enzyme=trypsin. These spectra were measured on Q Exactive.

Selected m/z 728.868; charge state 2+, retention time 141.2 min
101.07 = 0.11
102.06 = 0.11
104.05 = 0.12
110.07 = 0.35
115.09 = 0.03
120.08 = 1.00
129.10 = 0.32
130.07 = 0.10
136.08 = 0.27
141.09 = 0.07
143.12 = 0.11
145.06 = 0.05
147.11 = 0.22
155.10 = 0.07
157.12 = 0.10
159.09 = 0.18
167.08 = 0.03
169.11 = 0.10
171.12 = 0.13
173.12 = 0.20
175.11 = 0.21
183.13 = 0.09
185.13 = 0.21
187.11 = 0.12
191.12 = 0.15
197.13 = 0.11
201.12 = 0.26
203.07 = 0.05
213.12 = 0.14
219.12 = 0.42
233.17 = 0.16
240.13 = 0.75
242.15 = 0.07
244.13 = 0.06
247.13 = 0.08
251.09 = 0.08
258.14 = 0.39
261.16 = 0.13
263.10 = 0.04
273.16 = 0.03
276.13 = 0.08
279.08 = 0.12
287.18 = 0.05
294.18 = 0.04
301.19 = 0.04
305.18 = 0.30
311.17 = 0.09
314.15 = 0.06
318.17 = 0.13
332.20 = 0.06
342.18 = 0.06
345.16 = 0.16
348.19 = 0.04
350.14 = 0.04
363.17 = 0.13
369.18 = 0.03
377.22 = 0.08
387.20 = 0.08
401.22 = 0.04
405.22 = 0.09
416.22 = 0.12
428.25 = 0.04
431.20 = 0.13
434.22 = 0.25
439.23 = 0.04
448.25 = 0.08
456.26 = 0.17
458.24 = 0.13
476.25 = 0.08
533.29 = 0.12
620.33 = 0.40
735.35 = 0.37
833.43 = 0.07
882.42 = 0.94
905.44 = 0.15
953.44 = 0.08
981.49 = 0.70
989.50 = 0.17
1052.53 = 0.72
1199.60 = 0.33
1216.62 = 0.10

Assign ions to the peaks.
y1 +K = 147.11, y3 +SA = 305.18, y4 +E = 434.22, y5 +V = 533.29, y6 +S = 620.33, y7 +D = 735.35, y8 +F = 882.42, y9 +V = 981.49, y10 +A = 1052.53, y11 +F = 1199.60, b2 +GS = 145.06, b4 +IF = 405.22, b5 +A = 476.25, y3-18 = 287.18, y4-18 = 416.22, b3-18 = 240.13, b4-18 = 387.20, b5-18 = 458.24, a4 = 377.22, int. DS = 203.07, int. IF-28 = 233.17, int. IF = 261.16, int. FD = 263.10, int. IFA = 332.20, int. SIF = 348.19, int. FDS = 350.14, imm E = 102.06, imm F = 120.08

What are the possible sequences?
GSIFAVFDSVESAK
Confidence in the match: 99%
Alternative assignments: none in contention

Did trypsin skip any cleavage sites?
It has none.

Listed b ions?
b2, b4 and b5.

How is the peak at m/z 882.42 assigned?
The peak at m/z 882.42 belongs to y8, i.e. the last 8 residues (FDSVESAK), charge 1+.